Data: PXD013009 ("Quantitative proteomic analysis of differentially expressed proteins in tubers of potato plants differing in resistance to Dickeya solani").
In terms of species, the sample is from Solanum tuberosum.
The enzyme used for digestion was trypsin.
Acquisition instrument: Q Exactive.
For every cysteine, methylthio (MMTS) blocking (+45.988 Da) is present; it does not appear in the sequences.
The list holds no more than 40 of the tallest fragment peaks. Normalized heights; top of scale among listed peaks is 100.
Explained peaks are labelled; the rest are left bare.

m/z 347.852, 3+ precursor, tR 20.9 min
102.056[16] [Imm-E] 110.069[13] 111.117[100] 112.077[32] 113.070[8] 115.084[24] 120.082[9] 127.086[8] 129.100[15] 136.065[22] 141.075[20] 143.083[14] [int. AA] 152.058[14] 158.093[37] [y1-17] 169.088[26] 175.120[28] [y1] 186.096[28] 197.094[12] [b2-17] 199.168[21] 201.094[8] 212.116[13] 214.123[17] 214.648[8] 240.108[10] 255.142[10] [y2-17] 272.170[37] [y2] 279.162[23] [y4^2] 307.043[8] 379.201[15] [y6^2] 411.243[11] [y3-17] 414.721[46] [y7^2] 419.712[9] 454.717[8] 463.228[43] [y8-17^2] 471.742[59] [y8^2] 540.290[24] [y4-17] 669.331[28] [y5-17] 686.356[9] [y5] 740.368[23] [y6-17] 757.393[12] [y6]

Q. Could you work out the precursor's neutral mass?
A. 1040.534 Da, from (m/z − 1.00728) × 3.

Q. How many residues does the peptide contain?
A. 9 residues.

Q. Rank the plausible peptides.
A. VNAAEERPR (99%)